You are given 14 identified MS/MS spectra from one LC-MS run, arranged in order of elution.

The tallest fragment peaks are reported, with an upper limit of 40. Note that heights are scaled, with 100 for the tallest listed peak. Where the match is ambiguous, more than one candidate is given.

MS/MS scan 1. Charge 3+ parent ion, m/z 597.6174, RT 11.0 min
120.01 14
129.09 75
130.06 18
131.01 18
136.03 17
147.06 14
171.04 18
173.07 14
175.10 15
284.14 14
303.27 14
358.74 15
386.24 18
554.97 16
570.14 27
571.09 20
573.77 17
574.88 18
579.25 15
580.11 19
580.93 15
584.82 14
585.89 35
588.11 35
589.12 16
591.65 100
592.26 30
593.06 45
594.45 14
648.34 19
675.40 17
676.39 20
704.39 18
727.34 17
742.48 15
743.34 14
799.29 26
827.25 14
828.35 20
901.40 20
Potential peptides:
  QSDFKPIM(ox)TEQGEHK, 0.90
Calculated monoisotopic mass: 1789.8305 Da; Error: -0.1 ppm; Share of listed intensity explained: 33%; Taxon: Drosophila melanogaster
Peak labels: {"120.01": "Imm-F", "129.09": "y1-H2O", "147.06": "y1", "284.14": "y2", "591.65": "precursor-H2O+++", "593.06": "y10++", "727.34": "y6", "828.35": "y7"}

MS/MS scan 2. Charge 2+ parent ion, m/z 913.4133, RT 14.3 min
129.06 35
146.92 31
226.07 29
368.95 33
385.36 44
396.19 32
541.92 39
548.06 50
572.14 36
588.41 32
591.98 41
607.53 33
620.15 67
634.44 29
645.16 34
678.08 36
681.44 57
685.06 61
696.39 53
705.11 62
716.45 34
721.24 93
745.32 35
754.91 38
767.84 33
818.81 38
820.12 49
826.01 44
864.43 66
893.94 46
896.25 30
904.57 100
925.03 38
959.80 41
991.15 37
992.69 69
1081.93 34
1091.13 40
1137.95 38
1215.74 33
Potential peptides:
  QNTSGC(cam)SVTAVTPTC(cam)SR, 0.90
Calculated monoisotopic mass: 1824.8094 Da; Error: +1.4 ppm; Share of listed intensity explained: 19%
Peak labels: {"226.07": "b2-NH3", "620.15": "y5", "721.24": "y6", "820.12": "y7", "904.57": "precursor-H2O++"}

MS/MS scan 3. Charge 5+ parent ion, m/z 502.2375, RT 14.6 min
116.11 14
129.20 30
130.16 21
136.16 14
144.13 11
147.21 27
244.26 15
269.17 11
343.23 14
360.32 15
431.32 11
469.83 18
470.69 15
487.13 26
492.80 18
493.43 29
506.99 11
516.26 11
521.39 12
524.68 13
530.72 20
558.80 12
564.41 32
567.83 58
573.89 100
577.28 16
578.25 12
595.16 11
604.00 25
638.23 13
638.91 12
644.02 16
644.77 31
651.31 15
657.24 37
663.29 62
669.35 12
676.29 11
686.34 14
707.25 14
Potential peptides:
  HFSKYGLGDSDEEDELPTDPKK, 0.90
Calculated monoisotopic mass: 2506.1500 Da; Error: +0.5 ppm; Share of listed intensity explained: 20%; Taxon: Drosophila melanogaster
Peak labels: {"136.16": "Imm-Y", "147.21": "y1", "244.26": "y4++", "343.23": "y6++", "487.13": "y4", "651.31": "y11++", "663.29": "b5"}

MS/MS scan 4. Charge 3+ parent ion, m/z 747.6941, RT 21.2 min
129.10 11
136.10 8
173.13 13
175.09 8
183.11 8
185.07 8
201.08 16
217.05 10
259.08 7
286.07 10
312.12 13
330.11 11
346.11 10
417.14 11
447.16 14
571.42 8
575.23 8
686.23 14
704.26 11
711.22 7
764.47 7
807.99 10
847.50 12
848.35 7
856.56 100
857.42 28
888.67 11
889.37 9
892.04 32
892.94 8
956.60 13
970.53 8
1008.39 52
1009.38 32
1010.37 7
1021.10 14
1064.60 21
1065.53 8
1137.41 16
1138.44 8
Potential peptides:
  LSEEAPSFDKEPSNSSTFLR, 0.99
Calculated monoisotopic mass: 2240.0597 Da; Error: +0.3 ppm; Share of listed intensity explained: 69%
Peak labels: {"173.13": "a2", "175.09": "y1", "183.11": "b2-H2O", "201.08": "b2", "312.12": "b3-H2O or y5++", "330.11": "b3", "417.14": "y3-H2O", "571.42": "y15+++", "686.23": "a7", "764.47": "y13++", "807.99": "y14++", "847.50": "y15-H2O++", "856.56": "y15++", "892.04": "y16++", "956.60": "y17++", "1008.39": "y9", "1009.38": "y9 isotope", "1021.10": "y18++", "1064.60": "y19++", "1137.41": "y10", "1138.44": "y10 isotope"}

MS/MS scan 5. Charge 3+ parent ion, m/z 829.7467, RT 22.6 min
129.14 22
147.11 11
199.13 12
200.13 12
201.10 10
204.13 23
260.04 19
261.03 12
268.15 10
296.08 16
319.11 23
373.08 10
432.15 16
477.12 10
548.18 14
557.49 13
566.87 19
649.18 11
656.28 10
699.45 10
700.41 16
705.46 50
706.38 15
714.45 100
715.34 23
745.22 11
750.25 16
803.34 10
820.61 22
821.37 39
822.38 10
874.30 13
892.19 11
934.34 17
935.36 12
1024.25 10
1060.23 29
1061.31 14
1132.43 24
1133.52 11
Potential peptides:
  AEGSGPTYEPAPPTPTLATTASATAK, 0.90
Calculated monoisotopic mass: 2486.2177 Da; Error: +0.2 ppm; Share of listed intensity explained: 63%; Taxon: Drosophila melanogaster
Peak labels: {"147.11": "y1", "319.11": "y3", "373.08": "y4-NH3", "477.12": "y5", "548.18": "y6", "566.87": "y12++", "649.18": "y7", "705.46": "y15-H2O++", "714.45": "y15++", "745.22": "b8-H2O", "750.25": "y8", "803.34": "y9-H2O", "821.37": "y9", "822.38": "y9 isotope", "874.30": "b9-H2O", "892.19": "b9", "934.34": "y10", "935.36": "y10 isotope", "1060.23": "b11", "1061.31": "b11 isotope", "1132.43": "y12", "1133.52": "y12 isotope"}

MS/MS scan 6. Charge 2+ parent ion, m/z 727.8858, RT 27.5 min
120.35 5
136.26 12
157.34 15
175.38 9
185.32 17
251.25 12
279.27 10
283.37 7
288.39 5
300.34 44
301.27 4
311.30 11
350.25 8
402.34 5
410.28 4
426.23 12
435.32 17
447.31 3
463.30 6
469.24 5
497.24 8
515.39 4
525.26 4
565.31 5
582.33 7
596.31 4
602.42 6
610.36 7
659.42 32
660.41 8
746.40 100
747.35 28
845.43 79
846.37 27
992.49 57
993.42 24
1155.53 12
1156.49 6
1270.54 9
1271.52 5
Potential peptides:
  LADYFVSGSNLLR, 0.99
Calculated monoisotopic mass: 1453.7565 Da; Error: +0.4 ppm; Share of listed intensity explained: 84%; Taxon: Drosophila melanogaster
Peak labels: {"136.26": "Imm-Y", "157.34": "a2", "175.38": "y1", "185.32": "b2", "288.39": "y2", "300.34": "b3", "435.32": "a4", "463.30": "b4", "497.24": "y4-H2O or y9++", "515.39": "y4", "582.33": "a5", "602.42": "y5", "610.36": "b5", "659.42": "y6", "660.41": "y6 isotope", "746.40": "y7", "747.35": "y7 isotope", "845.43": "y8", "846.37": "y8 isotope", "992.49": "y9", "993.42": "y9 isotope", "1155.53": "y10", "1156.49": "y10 isotope", "1270.54": "y11", "1271.52": "y11 isotope"}

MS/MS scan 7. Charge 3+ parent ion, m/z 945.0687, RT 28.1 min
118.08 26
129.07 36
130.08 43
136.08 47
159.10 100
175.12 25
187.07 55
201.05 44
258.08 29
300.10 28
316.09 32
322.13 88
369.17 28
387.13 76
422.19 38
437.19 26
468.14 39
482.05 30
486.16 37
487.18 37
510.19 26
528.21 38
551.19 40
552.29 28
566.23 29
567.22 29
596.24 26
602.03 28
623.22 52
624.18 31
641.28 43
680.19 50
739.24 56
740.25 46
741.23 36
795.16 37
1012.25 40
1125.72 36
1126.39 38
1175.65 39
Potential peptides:
  LSQQALIDC(cam)SWAYGNNGC(cam)DGGEDFR, 0.99
Calculated monoisotopic mass: 2832.1868 Da; Error: -0.9 ppm; Share of listed intensity explained: 42%; Taxon: Drosophila melanogaster
Peak labels: {"136.08": "Imm-Y", "159.10": "Imm-W", "175.12": "y1", "201.05": "b2", "322.13": "y2", "437.19": "y3", "510.19": "b5-H2O", "528.21": "b5", "566.23": "y4", "623.22": "y5", "641.28": "b6", "680.19": "y6", "795.16": "y7", "1012.25": "y9", "1126.39": "y10"}

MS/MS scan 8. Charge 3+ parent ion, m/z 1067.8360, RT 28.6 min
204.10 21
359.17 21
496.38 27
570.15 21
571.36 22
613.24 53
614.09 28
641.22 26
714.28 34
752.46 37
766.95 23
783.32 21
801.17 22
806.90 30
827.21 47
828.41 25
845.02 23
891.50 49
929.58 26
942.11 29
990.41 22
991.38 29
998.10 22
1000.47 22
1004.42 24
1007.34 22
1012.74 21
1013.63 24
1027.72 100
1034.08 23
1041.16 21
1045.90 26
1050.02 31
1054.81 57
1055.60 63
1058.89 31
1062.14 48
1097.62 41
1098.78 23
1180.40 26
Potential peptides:
  GMHDRVEELITEQC(cam)LADTLYLTEHDGR, 0.90
Calculated monoisotopic mass: 3200.4867 Da; Error: -0.2 ppm; Share of listed intensity explained: 35%; Taxon: Drosophila melanogaster
Peak labels: {"613.24": "y5", "614.09": "y5 isotope", "641.22": "b11++ or y16+++", "714.28": "y6", "752.46": "y13++", "827.21": "y7", "942.11": "b16++", "990.41": "y8", "1041.16": "b18-H2O++", "1050.02": "b18++", "1062.14": "precursor-H2O+++", "1097.62": "b19-H2O++", "1180.40": "b10"}

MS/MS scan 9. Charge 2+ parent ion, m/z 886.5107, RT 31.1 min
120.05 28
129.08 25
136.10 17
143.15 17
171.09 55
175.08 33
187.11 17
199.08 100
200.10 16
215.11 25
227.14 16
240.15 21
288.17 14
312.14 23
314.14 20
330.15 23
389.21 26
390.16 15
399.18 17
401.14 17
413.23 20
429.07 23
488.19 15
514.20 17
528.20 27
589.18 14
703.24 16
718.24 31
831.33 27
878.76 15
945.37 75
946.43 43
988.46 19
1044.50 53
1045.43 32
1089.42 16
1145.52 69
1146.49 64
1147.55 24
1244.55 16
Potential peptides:
  VVITDVTVNLETVTIR, 0.99
Calculated monoisotopic mass: 1771.0091 Da; Error: -1.3 ppm; Share of listed intensity explained: 59%; Taxon: Drosophila melanogaster
Peak labels: {"171.09": "a2", "175.08": "y1", "199.08": "b2", "288.17": "y2", "312.14": "b3", "389.21": "y3", "413.23": "b4", "488.19": "y4", "528.20": "b5", "589.18": "y5", "718.24": "y6", "831.33": "y7", "945.37": "y8", "946.43": "y8 isotope", "1044.50": "y9", "1045.43": "y9 isotope", "1145.52": "y10", "1244.55": "y11"}

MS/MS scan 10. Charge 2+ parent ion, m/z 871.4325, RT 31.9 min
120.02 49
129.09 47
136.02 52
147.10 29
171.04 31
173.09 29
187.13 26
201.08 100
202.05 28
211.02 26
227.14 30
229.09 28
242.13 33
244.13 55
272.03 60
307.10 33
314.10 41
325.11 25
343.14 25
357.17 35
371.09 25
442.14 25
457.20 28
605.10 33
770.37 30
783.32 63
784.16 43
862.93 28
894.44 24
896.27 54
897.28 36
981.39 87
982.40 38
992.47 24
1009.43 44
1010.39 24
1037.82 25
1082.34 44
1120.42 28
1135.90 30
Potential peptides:
  GLAEAYQLLSNFQC(cam)K, 0.99
Calculated monoisotopic mass: 1740.8505 Da; Error: -0.0 ppm; Share of listed intensity explained: 43%; Taxon: Drosophila melanogaster
Peak labels: {"120.02": "Imm-F", "129.09": "y1-H2O", "136.02": "Imm-Y", "147.10": "y1", "171.04": "b2", "242.13": "b3", "307.10": "y2", "343.14": "a4", "371.09": "b4", "442.14": "b5", "605.10": "b6", "783.32": "y6", "896.27": "y7", "897.28": "y7 isotope", "992.47": "y8-NH3", "1009.43": "y8", "1010.39": "y8 isotope", "1120.42": "y9-NH3"}

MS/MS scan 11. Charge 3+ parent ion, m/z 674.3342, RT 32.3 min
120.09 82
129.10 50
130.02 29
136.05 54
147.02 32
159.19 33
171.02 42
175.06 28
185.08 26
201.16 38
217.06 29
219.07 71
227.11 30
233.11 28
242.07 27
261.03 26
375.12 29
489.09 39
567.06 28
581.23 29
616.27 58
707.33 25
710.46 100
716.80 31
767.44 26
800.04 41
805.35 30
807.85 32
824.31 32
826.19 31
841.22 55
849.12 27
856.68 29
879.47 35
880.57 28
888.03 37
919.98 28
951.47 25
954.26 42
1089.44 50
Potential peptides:
  DMQNLSTAAGQVFHNFLK, 0.99
Calculated monoisotopic mass: 2019.9836 Da; Error: -1.4 ppm; Share of listed intensity explained: 48%; Taxon: Drosophila melanogaster
Peak labels: {"120.09": "Imm-F", "129.10": "y1-H2O", "147.02": "y1", "219.07": "a2", "242.07": "y2-H2O", "261.03": "y4++", "375.12": "b3", "489.09": "b4", "581.23": "y10++", "616.27": "y11++", "710.46": "y13++", "805.35": "y6", "807.85": "b15++", "824.31": "y15++", "888.03": "y16++", "1089.44": "y9"}

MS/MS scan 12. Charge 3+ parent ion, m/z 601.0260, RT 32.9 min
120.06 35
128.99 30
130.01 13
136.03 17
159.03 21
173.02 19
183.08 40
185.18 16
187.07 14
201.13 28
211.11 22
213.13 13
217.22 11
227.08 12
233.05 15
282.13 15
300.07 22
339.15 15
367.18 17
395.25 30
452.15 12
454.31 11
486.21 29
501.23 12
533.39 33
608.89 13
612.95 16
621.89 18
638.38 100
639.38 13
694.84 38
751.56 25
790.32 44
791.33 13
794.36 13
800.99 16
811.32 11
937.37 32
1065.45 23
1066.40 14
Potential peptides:
  EAVILPIKFPQLFTGK, 0.99
Calculated monoisotopic mass: 1800.0549 Da; Error: +0.7 ppm; Share of listed intensity explained: 56%; Taxon: Drosophila melanogaster
Peak labels: {"120.06": "Imm-F", "128.99": "y1-H2O", "173.02": "a2", "187.07": "y2-NH3", "282.13": "b3-H2O", "300.07": "b3", "452.15": "y4", "501.23": "y13+++", "533.39": "y9++", "638.38": "y11++", "694.84": "y12++", "751.56": "y13++", "790.32": "y7", "791.33": "y7 isotope", "800.99": "y14++", "937.37": "y8", "1065.45": "y9", "1066.40": "y9 isotope"}

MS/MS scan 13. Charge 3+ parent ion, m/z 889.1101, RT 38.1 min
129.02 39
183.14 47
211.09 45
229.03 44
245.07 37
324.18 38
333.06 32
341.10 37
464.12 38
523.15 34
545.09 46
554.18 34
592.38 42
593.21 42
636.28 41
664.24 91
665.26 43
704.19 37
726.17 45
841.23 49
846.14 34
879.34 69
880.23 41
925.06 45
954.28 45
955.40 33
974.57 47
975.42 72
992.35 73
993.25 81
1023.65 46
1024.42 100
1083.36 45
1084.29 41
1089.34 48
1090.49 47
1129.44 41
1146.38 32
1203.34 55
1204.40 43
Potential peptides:
  LPPNTLDQLIDELGGPDNVAEMTGR, 0.99
Calculated monoisotopic mass: 2664.3065 Da; Error: +0.7 ppm; Share of listed intensity explained: 41%; Taxon: Drosophila melanogaster
Peak labels: {"183.14": "a2", "211.09": "b2", "333.06": "y3", "464.12": "y4", "523.15": "b5", "593.21": "y5", "636.28": "b6", "664.24": "y6", "665.26": "y6 isotope", "879.34": "b8", "880.23": "b8 isotope", "992.35": "y9", "1089.34": "y10", "1146.38": "y11", "1203.34": "y12", "1204.40": "y12 isotope"}

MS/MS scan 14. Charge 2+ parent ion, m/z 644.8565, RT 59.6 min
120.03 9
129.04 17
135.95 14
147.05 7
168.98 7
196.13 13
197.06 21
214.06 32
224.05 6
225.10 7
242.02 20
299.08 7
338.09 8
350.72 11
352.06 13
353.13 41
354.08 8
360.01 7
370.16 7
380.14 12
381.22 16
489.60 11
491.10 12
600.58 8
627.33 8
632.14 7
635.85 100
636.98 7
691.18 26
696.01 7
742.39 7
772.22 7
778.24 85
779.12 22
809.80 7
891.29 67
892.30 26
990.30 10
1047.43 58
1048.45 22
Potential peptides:
  QLGVLSSIMQGR, 0.99
Calculated monoisotopic mass: 1287.6969 Da; Error: +1.2 ppm; Share of listed intensity explained: 67%; Taxon: Drosophila melanogaster
Peak labels: {"214.06": "a2", "224.05": "b2-H2O", "225.10": "b2-NH3", "242.02": "b2", "299.08": "b3", "360.01": "y3", "370.16": "a4", "380.14": "b4-H2O", "491.10": "y4", "635.85": "precursor-H2O++", "691.18": "y6", "778.24": "y7", "779.12": "y7 isotope", "891.29": "y8", "892.30": "y8 isotope", "990.30": "y9", "1047.43": "y10", "1048.45": "y10 isotope"}

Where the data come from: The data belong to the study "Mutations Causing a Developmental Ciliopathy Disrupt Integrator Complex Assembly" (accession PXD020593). Species listed for the study: Drosophila melanogaster and Homo sapiens. Sample conditions: strain: S2. Digestion: trypsin. Measurements were performed with Orbitrap Fusion as the instrument. The fragment scans are low resolution (about ±0.5 m/z).